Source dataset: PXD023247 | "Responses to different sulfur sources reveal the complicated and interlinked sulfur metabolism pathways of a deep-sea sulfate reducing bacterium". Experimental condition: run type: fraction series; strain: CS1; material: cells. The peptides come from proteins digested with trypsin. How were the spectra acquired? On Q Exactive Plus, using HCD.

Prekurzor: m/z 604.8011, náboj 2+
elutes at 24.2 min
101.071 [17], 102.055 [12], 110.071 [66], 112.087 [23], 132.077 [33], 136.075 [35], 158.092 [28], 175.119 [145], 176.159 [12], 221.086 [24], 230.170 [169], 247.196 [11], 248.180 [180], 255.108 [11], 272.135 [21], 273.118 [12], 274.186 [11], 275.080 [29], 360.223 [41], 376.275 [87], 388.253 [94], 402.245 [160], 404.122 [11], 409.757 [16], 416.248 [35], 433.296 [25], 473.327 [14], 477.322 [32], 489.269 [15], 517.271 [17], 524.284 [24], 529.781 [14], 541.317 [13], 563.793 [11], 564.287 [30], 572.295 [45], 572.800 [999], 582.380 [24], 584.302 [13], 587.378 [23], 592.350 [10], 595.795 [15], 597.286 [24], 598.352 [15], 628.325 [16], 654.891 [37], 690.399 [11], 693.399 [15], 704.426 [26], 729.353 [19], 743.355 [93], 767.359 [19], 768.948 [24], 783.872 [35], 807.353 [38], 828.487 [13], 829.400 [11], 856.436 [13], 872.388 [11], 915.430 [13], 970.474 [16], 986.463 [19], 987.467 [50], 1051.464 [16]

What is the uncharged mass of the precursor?
Result 1207.588 Da; calc: (m/z − 1.00728) × 2.

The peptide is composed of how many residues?
Residues: 7.

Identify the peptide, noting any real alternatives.
[TMT6plex]-WM[Oxidation]EDLNR (99%)

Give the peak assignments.
parent-64^2+ = 572.800, whole tag = 230.170, y3 = 402.245, y1 = 175.119, a1 = 388.253, b4-64 = 743.355, b4 = 807.353, b1 = 416.248, y1-17 = 158.092, immonium R-17 = 112.087, y2-17 = 272.135, y6-64 = 729.353, y4 = 517.271, b3-64 = 628.325, parent-18^2+ = 595.795, b5-64 = 856.436, immonium E = 102.055

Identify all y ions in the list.
y1, y3 and y4.